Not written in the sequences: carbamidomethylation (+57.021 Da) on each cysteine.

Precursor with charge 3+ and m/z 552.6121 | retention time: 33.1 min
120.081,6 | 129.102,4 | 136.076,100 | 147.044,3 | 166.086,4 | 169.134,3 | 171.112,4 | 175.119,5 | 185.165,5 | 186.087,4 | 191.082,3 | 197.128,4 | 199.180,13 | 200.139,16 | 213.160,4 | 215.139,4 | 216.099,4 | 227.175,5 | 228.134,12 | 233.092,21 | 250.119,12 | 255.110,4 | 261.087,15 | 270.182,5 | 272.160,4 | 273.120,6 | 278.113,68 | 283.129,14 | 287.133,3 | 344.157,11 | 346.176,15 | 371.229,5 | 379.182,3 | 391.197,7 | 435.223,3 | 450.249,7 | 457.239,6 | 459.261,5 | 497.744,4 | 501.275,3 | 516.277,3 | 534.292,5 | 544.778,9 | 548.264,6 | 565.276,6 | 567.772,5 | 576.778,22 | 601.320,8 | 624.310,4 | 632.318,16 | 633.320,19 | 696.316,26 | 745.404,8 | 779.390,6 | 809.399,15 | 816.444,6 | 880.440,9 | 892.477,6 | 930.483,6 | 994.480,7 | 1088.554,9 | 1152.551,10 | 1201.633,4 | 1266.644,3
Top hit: YNILGTNAIMDKM(+15.99)R
Chance of being right: 0.99
Could also be: -
Elemental formula: C70H118N20O22S2; Explained intensity: 78%; Species: Homo sapiens; Precursor neutral mass: 1654.814 Da
Fragment annotation:
120.081,6 "unassigned" | 129.102,4 "unassigned" | 136.076,100 "immonium Y" | 147.044,3 "unassigned" | 166.086,4 "unassigned" | 169.134,3 "unassigned" | 171.112,4 "internal LG" | 175.119,5 "y1" | 185.165,5 "unassigned" | 186.087,4 "internal NA" | 191.082,3 "unassigned" | 197.128,4 "unassigned" | 199.180,13 "internal IL-CO" | 200.139,16 "internal NI-CO" | 213.160,4 "unassigned" | 215.139,4 "unassigned" | 216.099,4 "internal TN" | 227.175,5 "internal IL" | 228.134,12 "internal NI" | 233.092,21 "unassigned" | 250.119,12 "a2" | 255.110,4 "internal GTN-H2O" | 261.087,15 "b2-NH3" | 270.182,5 "unassigned" | 272.160,4 "internal LGT" | 273.120,6 "internal GTN" | 278.113,68 "b2" | 283.129,14 "unassigned" | 287.133,3 "internal TNA" | 344.157,11 "internal GTNA" | 346.176,15 "unassigned" | 371.229,5 "unassigned" | 379.182,3 "unassigned" | 391.197,7 "b3" | 435.223,3 "unassigned" | 450.249,7 "y3" | 457.239,6 "unassigned" | 459.261,5 "unassigned" | 497.744,4 "y8 2+" | 501.275,3 "y4-CH4SO" | 516.277,3 "unassigned" | 534.292,5 "unassigned" | 544.778,9 "y10-CH4SO 2+" | 548.264,6 "y9 2+" | 565.276,6 "y4" | 567.772,5 "y10-H2O 2+" | 576.778,22 "y10 2+" | 601.320,8 "y11-CH4SO 2+" | 624.310,4 "y11-H2O 2+" | 632.318,16 "y5-CH4SO" | 633.320,19 "y11 2+" | 696.316,26 "y5" | 745.404,8 "y6-CH4SO" | 779.390,6 "unassigned" | 809.399,15 "y6" | 816.444,6 "y7-CH4SO" | 880.440,9 "y7" | 892.477,6 "unassigned" | 930.483,6 "y8-CH4SO" | 994.480,7 "y8" | 1088.554,9 "y10-CH4SO" | 1152.551,10 "y10" | 1201.633,4 "y11-CH4SO" | 1266.644,3 "unassigned"

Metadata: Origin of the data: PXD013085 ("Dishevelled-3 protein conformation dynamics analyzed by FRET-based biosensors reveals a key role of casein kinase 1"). Organism: Homo sapiens. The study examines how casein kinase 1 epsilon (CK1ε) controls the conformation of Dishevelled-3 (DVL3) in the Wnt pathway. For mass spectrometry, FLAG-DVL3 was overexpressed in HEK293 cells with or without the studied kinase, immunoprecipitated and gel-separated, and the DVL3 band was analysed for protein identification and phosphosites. Sample details: strain: HEK293; material: immunoprecipitated FLAG-DVL3 gel band from cells; genotype: FLAG-DVL3 overexpression; extract: in-gel trypsin/chymotrypsin digest, unenriched; method: nanoLC-MS/MS DDA HCD, 65 min gradient. The peptides come from proteins digested with trypsin. Note that fragmentation was by HCD.